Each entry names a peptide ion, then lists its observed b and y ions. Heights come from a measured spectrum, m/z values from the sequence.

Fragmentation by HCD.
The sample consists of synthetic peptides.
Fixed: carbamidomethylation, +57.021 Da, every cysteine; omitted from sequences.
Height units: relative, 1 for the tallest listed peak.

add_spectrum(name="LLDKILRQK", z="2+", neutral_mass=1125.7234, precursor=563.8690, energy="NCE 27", mz=[147.113,227.175,275.171,342.202,393.271,431.272,450.785,470.297,490.816,507.327,544.357,583.381,657.441,696.465,785.536,852.567,900.562], i=[0.332,0.337,0.071,0.211,0.566,0.263,1.000,0.223,0.195,0.659,0.620,0.347,0.667,0.124,0.251,0.175,0.862], assignment=["y1","b2","y2","b3","y6^2","y3","y7^2","b4","b8^2","y8^2","y4","b5","y5","b6","y6","b7","y7"])

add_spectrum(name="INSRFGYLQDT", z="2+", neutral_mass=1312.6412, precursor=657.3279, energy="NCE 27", mz=[120.066,228.134,235.092,315.166,363.151,419.714,471.267,476.256,540.285,597.799,600.786,618.336,639.298,675.357,696.320,838.421,843.388,951.505,999.489,1079.563,1086.521,1194.590,1200.564], i=[0.149,0.209,0.423,0.023,0.253,0.074,0.186,0.155,0.180,0.245,0.010,0.099,0.035,0.131,0.005,0.803,0.027,1.000,0.026,0.585,0.200,0.070,0.106], assignment=["y1","b2","y2","b3","y3","b7^2","b4","b8^2","b9^2","b10^2","y10^2","b5","y5","b6","y6","b7","y7","b8","y8","b9","y9","b10","y10"])

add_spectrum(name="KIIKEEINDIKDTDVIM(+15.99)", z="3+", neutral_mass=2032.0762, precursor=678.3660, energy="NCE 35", mz=[166.053,242.186,279.137,355.270,371.229,483.365,542.306,612.408,662.895,720.409,741.451,770.933,828.446,837.402,854.535,877.980,968.578,1083.604,1196.688], i=[1.000,0.101,0.223,0.092,0.022,0.050,0.045,0.019,0.015,0.049,0.048,0.031,0.135,0.017,0.048,0.054,0.017,0.091,0.102], assignment=["y1","b2","y2","b3","b6^2","b4","b9^2","b5","b11^2","b12^2","b6","b13^2","b14^2","y7","b7","b15^2","b8","b9","b10"])

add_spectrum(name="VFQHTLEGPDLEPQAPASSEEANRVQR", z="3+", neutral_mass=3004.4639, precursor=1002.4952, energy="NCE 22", mz=[175.119,247.144,372.217,375.203,436.738,512.262,613.309,672.337,707.855,726.393,820.411,855.436,884.932,912.457,941.474,959.471,1047.514,1076.025,1124.537,1132.029,1140.546,1197.088,1247.612,1316.141,1366.664,1380.171,1662.812], i=[0.044,0.033,0.045,0.081,0.046,0.254,0.328,0.192,0.048,0.250,0.615,0.556,0.092,0.273,0.442,0.025,0.455,1.000,0.120,0.045,0.515,0.415,0.341,0.095,0.156,0.031,0.030], assignment=["y1","b2","y6^2","b3","y7^2","b4","b5","y12^2","y13^2","b6","y15^2","b7","y16^2","b8","y17^2","b18^2","y19^2","y20^2","b10","b21^2","y21^2","y22^2","y23^2","y24^2","b12","y25^2","b15"])

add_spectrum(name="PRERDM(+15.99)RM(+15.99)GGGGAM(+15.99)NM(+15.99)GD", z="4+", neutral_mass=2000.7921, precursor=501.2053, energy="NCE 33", mz=[134.045,191.066,327.670,338.102,401.187,444.868,468.547,517.559,555.573,702.317,775.835,801.367], i=[0.188,0.196,0.655,0.054,0.131,0.061,0.484,0.668,1.000,0.075,0.058,0.042], assignment=["y1","y2","b5^2","y3","b6^2","b12^3","b13^3","b14^3","b15^3","b13^2","b14^2","b6"])

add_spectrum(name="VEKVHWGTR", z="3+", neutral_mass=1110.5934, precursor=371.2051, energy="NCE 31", mz=[175.119,229.118,260.137,276.167,328.667,333.188,357.213,378.201,442.248,469.248,506.770,519.267,593.341,656.326,755.395], i=[0.201,0.062,0.017,0.038,0.705,0.481,0.130,0.103,0.143,0.019,0.469,1.000,0.015,0.787,0.455], assignment=["y1","b2","y4^2","y2","y5^2","y3","b3","y6^2","y7^2","b8^2","y8^2","y4","b5","y5","y6"])

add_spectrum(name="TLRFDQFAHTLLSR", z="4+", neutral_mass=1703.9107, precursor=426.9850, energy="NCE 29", mz=[175.119,186.124,188.121,215.139,244.663,259.658,262.151,295.187,315.515,317.171,358.201,363.716,371.240,372.858,375.235,381.201,399.235,406.540,472.769,488.319,497.600,518.309,535.295,536.799,558.783,589.367,594.312,609.307,633.336,667.846,726.426,761.394,797.463,908.462,944.531,979.500], i=[0.064,0.031,0.005,0.091,0.004,0.004,0.129,0.015,0.011,0.076,0.016,0.358,0.062,0.013,0.320,0.028,0.210,0.008,0.325,0.291,0.791,0.025,1.000,0.067,0.063,0.448,0.032,0.026,0.134,0.020,0.109,0.056,0.036,0.006,0.006,0.026], assignment=["y1","b3^2","y3^2","b2","y4^2","b4^2","y2","y5^2","y8^3","b5^2","y9^3","y6^2","b3","b9^3","y3","b6^2","y7^2","b10^3","y8^2","y4","y12^3","b4","y13^3","y9^2","b9^2","y5","y10^2","b10^2","b5","y11^2","y6","b6","y7","b7","y8","b8"])

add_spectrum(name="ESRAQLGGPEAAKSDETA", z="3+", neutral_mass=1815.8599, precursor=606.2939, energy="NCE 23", mz=[191.103,217.082,286.643,320.145,343.185,371.696,373.183,396.690,400.206,435.172,444.220,448.733,461.212,509.738,513.254,538.249,548.773,566.759,572.279,584.291,623.302,648.339,650.299,685.363,687.331,691.855,721.336,742.384,749.368,792.373,799.406,800.900,813.890,844.416,864.413,921.416,1018.469,1025.501,1075.490,1096.538,1132.512,1167.575], i=[0.395,0.004,0.020,0.016,0.047,0.044,0.020,0.012,0.130,0.007,0.016,0.062,0.006,1.000,0.326,0.211,0.258,0.051,0.136,0.083,0.039,0.024,0.119,0.178,0.007,0.031,0.298,0.283,0.081,0.256,0.592,0.008,0.853,0.007,0.315,0.069,0.080,0.029,0.027,0.019,0.034,0.038], assignment=["y2","b2","b5^2","y3","b6^2","b7^2","b3","y8^2","b8^2","y4","b4","b9^2","y9^2","y10^2","b10^2","y11^2","b11^2","y12^2","b5","b12^2","y13^2","b13^2","y6","b6","y14^2","b14^2","y7","b7","b15^2","y8","b8","y16^2","b16^2","y17^2","b17^2","y9","y10","b10","y11","b11","y12","b12"])

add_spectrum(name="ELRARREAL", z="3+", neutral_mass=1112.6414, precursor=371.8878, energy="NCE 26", mz=[132.102,203.139,313.690,322.696,358.214,391.741,399.235,436.265,456.262,488.283,491.781], i=[0.628,0.149,0.085,0.104,1.000,0.251,0.062,0.235,0.076,0.141,0.314], assignment=["y1","y2","b5^2","y5^2","y6^2","b6^2","b3","y7^2","b7^2","y4","b8^2"])

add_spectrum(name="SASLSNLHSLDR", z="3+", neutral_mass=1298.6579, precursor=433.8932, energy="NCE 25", mz=[159.076,175.119,246.108,290.146,314.164,359.193,370.706,403.230,427.728,446.225,471.244,490.262,527.786,571.302,606.820,627.321,740.405,854.448,941.480], i=[0.257,0.090,0.037,0.014,0.030,0.003,0.022,0.022,0.055,0.002,0.371,0.121,0.182,1.000,0.077,0.146,0.032,0.022,0.068], assignment=["b2","y1","b3","y2","y5^2","b4","y6^2","y3","y7^2","b5","y8^2","y4","y9^2","y10^2","y11^2","y5","y6","y7","y8"])

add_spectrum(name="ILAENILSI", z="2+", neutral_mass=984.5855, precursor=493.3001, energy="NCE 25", mz=[132.102,219.134,227.175,541.298,654.382,767.466,854.498], i=[0.406,1.000,0.141,0.251,0.469,0.154,0.089], assignment=["y1","y2","b2","b5","b6","b7","b8"])